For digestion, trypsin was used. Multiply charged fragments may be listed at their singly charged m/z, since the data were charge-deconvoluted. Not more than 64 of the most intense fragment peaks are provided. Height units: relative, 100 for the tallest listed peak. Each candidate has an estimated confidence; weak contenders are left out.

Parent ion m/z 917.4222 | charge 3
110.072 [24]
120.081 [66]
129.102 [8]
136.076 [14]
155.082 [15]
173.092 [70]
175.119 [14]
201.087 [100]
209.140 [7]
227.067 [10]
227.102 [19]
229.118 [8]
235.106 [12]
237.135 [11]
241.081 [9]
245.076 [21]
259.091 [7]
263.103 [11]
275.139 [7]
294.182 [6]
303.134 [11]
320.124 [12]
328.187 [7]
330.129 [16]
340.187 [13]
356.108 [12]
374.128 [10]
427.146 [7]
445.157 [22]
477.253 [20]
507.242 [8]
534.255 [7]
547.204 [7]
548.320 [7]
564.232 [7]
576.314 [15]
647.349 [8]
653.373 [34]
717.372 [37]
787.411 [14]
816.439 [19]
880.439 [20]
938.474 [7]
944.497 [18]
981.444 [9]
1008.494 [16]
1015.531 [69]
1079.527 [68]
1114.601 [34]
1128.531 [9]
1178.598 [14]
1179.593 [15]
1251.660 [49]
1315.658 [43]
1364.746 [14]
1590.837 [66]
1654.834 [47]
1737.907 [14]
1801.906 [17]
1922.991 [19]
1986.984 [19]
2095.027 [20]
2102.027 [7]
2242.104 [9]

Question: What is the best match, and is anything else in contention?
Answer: AEEDFGDGGAFPEIHVAQYPLGM[+15.9949]GAR
Reliability: 0.99

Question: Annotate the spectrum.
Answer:
imm(H)	110.072
imm(F)	120.081
imm(Y)	136.076
a2	173.092
y1	175.119
b2	201.087
int HV-28	209.140
int ED-18	227.067
int PE	227.102
int DF-28	235.106
int HV	237.135
int EE-18	241.081
int ED	245.076
int EE	259.091
int DF	263.103
int DFG	320.124
b3	330.129
int PEI	340.187
b4-18	427.146
b4	445.157
int PEIHV	576.314
int PEIHVA	647.349
y7-64	653.373
y7	717.372
y8-64	816.439
y8	880.439
y9-64	944.497
y9	1008.494
y10-64	1015.531
y10	1079.527
y11-64	1114.601
y11	1178.598
y11+i	1179.593
y12-64	1251.660
y12	1315.658
y13-64	1364.746
y15-64	1590.837
y15	1654.834
y16-64	1737.907
y16	1801.906
y19-64	1922.991
y19	1986.984
y21-64	2095.027
y20	2102.027
y22-64	2242.104